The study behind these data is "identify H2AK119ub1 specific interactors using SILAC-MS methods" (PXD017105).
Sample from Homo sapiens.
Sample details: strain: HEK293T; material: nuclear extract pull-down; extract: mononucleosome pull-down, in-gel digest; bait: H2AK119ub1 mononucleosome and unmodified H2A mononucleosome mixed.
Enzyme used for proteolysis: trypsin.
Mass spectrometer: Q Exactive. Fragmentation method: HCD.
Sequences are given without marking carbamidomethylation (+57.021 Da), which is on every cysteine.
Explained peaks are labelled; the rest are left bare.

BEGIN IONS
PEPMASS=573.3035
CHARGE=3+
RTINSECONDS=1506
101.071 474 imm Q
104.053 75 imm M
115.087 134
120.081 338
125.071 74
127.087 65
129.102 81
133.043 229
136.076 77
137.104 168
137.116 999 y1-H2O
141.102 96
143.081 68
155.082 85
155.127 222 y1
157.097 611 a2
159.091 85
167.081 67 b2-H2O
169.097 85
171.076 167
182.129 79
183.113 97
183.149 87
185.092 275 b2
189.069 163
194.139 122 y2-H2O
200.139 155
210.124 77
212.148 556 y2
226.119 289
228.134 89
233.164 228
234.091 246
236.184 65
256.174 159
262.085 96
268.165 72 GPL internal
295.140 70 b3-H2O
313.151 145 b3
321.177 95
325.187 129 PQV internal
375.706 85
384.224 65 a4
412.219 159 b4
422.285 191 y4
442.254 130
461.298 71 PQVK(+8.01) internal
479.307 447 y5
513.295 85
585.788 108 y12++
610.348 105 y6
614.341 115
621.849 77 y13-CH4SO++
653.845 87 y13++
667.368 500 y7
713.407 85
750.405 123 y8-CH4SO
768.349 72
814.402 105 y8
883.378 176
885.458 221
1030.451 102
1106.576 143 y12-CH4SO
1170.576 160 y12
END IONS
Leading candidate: SPQVK(+8.01)PASTM(+15.99)GMGPLGK(+8.01)
Estimated confidence: 99%
Modifications: a heavy SILAC label on K5, oxidation on M10 and a heavy SILAC label on K17
Backbone bonds with an ion: 11 of 16
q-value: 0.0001
Observed mass: 1716.889 Da
Stretches of unproven order: S1-P2, P6-T9, P14-L15